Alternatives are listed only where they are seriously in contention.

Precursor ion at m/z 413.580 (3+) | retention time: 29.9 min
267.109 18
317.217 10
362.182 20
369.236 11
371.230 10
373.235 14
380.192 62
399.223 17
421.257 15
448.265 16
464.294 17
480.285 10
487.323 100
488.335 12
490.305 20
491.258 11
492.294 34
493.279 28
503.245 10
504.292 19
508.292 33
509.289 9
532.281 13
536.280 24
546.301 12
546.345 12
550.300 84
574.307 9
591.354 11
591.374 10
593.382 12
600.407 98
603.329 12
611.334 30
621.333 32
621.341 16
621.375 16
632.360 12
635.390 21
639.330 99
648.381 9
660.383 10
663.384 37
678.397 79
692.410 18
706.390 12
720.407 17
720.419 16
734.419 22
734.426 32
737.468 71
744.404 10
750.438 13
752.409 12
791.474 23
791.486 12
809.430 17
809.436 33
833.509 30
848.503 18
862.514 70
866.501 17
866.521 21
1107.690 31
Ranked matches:
  MKLEHIGIAVK, probability 99%
Molecular formula: C56H99N15O14S
Matched intensity: 42%
Cleavages seen: 8 of 10
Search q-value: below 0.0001
Source protein: Methylmalonyl-CoA epimerase (mce, A0A3M7LE78)
Organism: Chryseobacterium nematophagum
Order not shown by the fragments: A9-K11
Labelled peaks:
267.109 18 n/a
317.217 10 y3
362.182 20 internal-LEH-18
369.236 11 y7(2+)
371.230 10 internal-KLE
373.235 14 n/a
380.192 62 internal-LEH
399.223 17 n/a
421.257 15 internal-HIGI
448.265 16 n/a
464.294 17 n/a
480.285 10 n/a
487.323 100 y5
488.335 12 n/a
490.305 20 y9(2+)
491.258 11 n/a
492.294 34 n/a
493.279 28 internal-LEHI
503.245 10 n/a
504.292 19 n/a
508.292 33 n/a
509.289 9 n/a
532.281 13 n/a
536.280 24 n/a
546.301 12 n/a
546.345 12 n/a
550.300 84 n/a
574.307 9 n/a
591.354 11 n/a
591.374 10 n/a
593.382 12 n/a
600.407 98 y6
603.329 12 n/a
611.334 30 a5
621.333 32 n/a
621.341 16 n/a
621.375 16 n/a
632.360 12 n/a
635.390 21 n/a
639.330 99 b5
648.381 9 n/a
660.383 10 n/a
663.384 37 n/a
678.397 79 n/a
692.410 18 n/a
706.390 12 n/a
720.407 17 n/a
720.419 16 n/a
734.419 22 n/a
734.426 32 n/a
737.468 71 y7
744.404 10 n/a
750.438 13 n/a
752.409 12 b6
791.474 23 n/a
791.486 12 n/a
809.430 17 n/a
809.436 33 b7
833.509 30 n/a
848.503 18 y8-18
862.514 70 n/a
866.501 17 y8
866.521 21 n/a
1107.690 31 y10

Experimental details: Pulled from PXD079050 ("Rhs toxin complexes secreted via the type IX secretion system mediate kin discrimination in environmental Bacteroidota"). The sample was prepared from Chryseobacterium nematophagum. The protease here was trypsin. Instrument used: timsTOF HT.